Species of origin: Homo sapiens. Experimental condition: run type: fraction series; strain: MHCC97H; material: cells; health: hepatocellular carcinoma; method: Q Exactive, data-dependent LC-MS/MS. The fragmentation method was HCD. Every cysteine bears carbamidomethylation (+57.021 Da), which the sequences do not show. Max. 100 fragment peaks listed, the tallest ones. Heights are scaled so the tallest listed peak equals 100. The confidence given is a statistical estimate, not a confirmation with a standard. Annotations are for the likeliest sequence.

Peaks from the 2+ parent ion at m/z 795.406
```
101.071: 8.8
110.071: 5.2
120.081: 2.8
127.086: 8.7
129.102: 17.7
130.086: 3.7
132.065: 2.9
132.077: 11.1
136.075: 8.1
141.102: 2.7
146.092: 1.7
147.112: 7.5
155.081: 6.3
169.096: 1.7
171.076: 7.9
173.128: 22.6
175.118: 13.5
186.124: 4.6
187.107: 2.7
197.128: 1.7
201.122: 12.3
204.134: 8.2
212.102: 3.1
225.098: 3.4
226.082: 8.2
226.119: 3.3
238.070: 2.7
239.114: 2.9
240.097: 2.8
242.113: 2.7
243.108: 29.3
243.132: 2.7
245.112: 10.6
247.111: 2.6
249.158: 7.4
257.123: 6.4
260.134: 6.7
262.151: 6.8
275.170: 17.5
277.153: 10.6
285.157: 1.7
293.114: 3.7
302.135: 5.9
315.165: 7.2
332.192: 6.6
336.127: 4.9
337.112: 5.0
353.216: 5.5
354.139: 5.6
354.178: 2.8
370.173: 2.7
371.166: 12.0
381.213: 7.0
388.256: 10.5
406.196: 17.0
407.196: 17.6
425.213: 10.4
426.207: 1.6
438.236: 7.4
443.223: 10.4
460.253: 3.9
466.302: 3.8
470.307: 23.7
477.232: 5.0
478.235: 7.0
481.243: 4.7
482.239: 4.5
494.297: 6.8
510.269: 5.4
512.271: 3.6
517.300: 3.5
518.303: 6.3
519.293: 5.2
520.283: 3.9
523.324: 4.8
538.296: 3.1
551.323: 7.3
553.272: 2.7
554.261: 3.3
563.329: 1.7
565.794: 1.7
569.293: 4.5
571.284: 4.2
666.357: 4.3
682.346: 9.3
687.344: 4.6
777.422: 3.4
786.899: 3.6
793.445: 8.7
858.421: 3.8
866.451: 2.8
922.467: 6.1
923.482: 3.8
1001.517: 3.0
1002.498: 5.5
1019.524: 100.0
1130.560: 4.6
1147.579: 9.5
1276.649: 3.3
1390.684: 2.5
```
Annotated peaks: y9 at 1019.524 | a2 at 173.128 | y1 at 175.118 | b2 at 201.122 | internal NQQ at 371.166 | b4 at 443.223 | y3 at 425.213 | y10 at 1147.579 | imm. Q at 101.071 | imm. Y at 136.075 | b3 at 315.165 | y2 at 262.151 | internal GAQ at 257.123 | y8 at 922.467 | y9-NH3 at 1002.498 | y9++ at 510.269 | y10-NH3 at 1130.560 | y5 at 666.357 | b5 at 571.284 | y4-H2O at 520.283 | internal PGA at 226.119 | b5-NH3 at 554.261 | y4 at 538.296 | y9-H2O at 1001.517 | internal QQP at 354.178 | b5-H2O at 553.272
Possible sequences:
#1 TVNQQPGAQQLYSR - 99%
Modifications: none
Matched intensity: 38%
Backbone bonds with an ion: 10 of 13
From protein: Protein transport protein Sec24B (SEC24B, O95487)
Protein positions: 106-119
Residues the ladder does not order: T1-V2, G7-Q9